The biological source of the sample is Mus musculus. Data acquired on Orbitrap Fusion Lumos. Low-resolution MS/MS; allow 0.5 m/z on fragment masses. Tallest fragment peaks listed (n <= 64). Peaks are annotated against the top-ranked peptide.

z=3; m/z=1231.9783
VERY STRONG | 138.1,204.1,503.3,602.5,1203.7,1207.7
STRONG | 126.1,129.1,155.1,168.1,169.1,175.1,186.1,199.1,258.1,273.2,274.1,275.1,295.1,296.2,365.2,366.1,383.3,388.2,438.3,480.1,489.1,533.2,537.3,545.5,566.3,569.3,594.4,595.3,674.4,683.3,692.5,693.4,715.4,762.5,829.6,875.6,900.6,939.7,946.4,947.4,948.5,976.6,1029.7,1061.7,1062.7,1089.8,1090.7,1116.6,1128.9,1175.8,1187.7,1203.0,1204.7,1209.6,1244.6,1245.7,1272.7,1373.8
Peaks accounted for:
129.1	a1 or y1-H2O
138.1	y2²⁺
258.1	y2-NH3
275.1	y2
365.2	b3-NH3
388.2	y3
438.3	b8²⁺
503.3	y4
545.5	b10²⁺
594.4	b5
602.5	b11²⁺ or y5
674.4	b6-NH3
715.4	y6
762.5	b7
829.6	y7
875.6	b8
900.6	y8
976.6	b9
1029.7	y9
1061.7	a10
1089.8	b10
1116.6	y10
1175.8	a11
1187.7	y11
1203.7	b11
1204.7	b11 M+1
1244.6	y12
1245.7	y12 M+1
1373.8	a13 or y13
Proposed peptides:
* RKPVLPALTINPTIAEGPS[Phospho]PTSEGASEANLVDLQK: 40%
* RKPVLPALTINPT[Phospho]IAEGPSPTSEGASEANLVDLQK: 20%
* RKPVLPALTINPTIAEGPSPTS[Phospho]EGASEANLVDLQK: 20%
* RKPVLPALTINPTIAEGPSPT[Phospho]SEGASEANLVDLQK: 15%
Protein match: Dual specificity mitogen-activated protein kinase kinase 2 (Map2k2, Q63932) | Residues: 5-39